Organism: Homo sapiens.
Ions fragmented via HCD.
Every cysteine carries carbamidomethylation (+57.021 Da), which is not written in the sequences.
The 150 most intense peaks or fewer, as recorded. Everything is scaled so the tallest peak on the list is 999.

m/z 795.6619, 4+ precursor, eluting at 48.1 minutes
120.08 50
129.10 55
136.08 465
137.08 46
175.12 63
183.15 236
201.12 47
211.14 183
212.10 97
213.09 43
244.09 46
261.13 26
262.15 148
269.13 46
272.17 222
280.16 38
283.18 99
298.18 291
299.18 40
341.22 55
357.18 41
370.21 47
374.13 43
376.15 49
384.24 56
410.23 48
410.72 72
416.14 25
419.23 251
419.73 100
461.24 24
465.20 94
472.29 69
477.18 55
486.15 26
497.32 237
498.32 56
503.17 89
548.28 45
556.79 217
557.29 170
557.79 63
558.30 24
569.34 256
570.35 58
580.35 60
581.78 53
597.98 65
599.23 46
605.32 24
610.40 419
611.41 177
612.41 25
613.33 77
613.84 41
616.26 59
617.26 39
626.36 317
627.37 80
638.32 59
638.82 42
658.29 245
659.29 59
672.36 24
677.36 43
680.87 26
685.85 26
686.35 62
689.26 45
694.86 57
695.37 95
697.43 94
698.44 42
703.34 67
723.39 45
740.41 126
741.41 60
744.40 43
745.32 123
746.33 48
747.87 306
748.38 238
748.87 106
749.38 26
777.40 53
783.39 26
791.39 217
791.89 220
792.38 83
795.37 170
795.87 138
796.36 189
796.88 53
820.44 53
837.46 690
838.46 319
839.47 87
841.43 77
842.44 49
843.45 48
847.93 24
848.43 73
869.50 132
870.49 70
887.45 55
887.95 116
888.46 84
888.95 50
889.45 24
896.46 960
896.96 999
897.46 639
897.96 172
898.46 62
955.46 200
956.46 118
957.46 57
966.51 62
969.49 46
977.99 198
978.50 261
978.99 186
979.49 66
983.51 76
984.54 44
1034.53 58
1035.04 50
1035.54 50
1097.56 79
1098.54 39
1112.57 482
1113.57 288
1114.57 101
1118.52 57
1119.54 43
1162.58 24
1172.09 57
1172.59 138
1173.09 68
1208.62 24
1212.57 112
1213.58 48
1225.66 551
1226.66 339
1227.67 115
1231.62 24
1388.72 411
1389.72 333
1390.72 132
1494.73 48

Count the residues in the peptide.
Residue count: 29.

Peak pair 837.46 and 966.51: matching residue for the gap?
The spacing of 129.05 matches glutamate (E), whose residue mass is 129.04.

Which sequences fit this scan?
RNLLLSGDNELYPLSPGKDMEPNGPSLPR
Conf.: secure, 99%

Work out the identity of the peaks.
175.12 -> y1 | 272.17 -> y2 | 472.29 -> y4 | 569.34 -> y5 | 626.36 -> y6 | 740.41 -> y7 | 837.46 -> y8 | 419.23 -> y8++ | 966.51 -> y9 | 1212.57 -> y11 | 1494.73 -> y14 | 747.87 -> y14++ | 791.39 -> y15++ | 847.93 -> y16++ | 896.46 -> y17++ | 597.98 -> y17+++ | 977.99 -> y18++ | 1034.53 -> y19++ | 384.24 -> b3 | 497.32 -> b4 | 610.40 -> b5 | 697.43 -> b6 | 1112.57 -> b10 | 556.79 -> b10++ | 1225.66 -> b11 | 613.33 -> b11++ | 1388.72 -> b12 | 694.86 -> b12++ | 984.54 -> b18++ | 1172.09 -> b21++ | 723.39 -> y7-NH3 | 820.44 -> y8-NH3 | 410.23 -> y8-H2O++ | 410.72 -> y8-NH3++ | 887.45 -> y17-H2O++ | 887.95 -> y17-NH3++ | 548.28 -> b10-NH3++ | 685.85 -> b12-H2O++ | 686.35 -> b12-NH3++ | 183.15 -> int. PL-CO | 201.12 -> int. LS | 211.14 -> int. PL | 212.10 -> int. PN | 244.09 -> int. NE | 261.13 -> int. YP | 269.13 -> int. PNG | 280.16 -> int. PLS-H2O | 283.18 -> int. PGK | 298.18 -> int. PLS | 341.22 -> int. NLL | 357.18 -> int. NEL | 370.21 -> int. SPGK | 374.13 -> int. SGDN | 416.14 -> int. GDNE | 461.24 -> int. YPLS | 580.35 -> int. PLSPGK | 658.29 -> int. PGKDME | 136.08 -> imm. Y | 137.08 -> imm. Y 13C | 299.18 -> int. PLS 13C | 419.73 -> y8++ 13C | 498.32 -> b4 13C | 557.29 -> b10++ 13C | 557.79 -> b10++ 13C2 | 558.30 -> b10++ 13C3 | 570.35 -> y5 13C | 611.41 -> b5 13C | 612.41 -> b5 13C2 | 613.84 -> b11++ 13C | 627.37 -> y6 13C | 659.29 -> int. PGKDME 13C | 698.44 -> b6 13C | 741.41 -> y7 13C | 748.38 -> y14++ 13C | 748.87 -> y14++ 13C2 | 749.38 -> y14++ 13C3 | 791.89 -> y15++ 13C | 838.46 -> y8 13C | 839.47 -> y8 13C2 | 888.46 -> y17-NH3++ 13C | 896.96 -> y17++ 13C | 897.46 -> y17++ 13C2 | 897.96 -> y17++ 13C3 | 978.50 -> y18++ 13C | 978.99 -> y18++ 13C2 | 979.49 -> y18++ 13C3 | 1035.04 -> y19++ 13C | 1035.54 -> y19++ 13C2 | 1113.57 -> b10 13C | 1114.57 -> b10 13C2 | 1172.59 -> b21++ 13C | 1173.09 -> b21++ 13C2 | 1213.58 -> y11 13C | 1226.66 -> b11 13C | 1227.67 -> b11 13C2 | 1389.72 -> b12 13C | 1390.72 -> b12 13C2

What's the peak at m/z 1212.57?
The peak at m/z 1212.57 is assigned to y11, which represents the last 11 residues (DMEPNGPSLPR), charge 1+.

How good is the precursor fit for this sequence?
The mass error is +3.3 ppm, as the calculated m/z is 795.6593.

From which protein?
Oxysterol-binding protein-related protein 5 (OSBPL5, Q9H0X9), residues 30 to 58.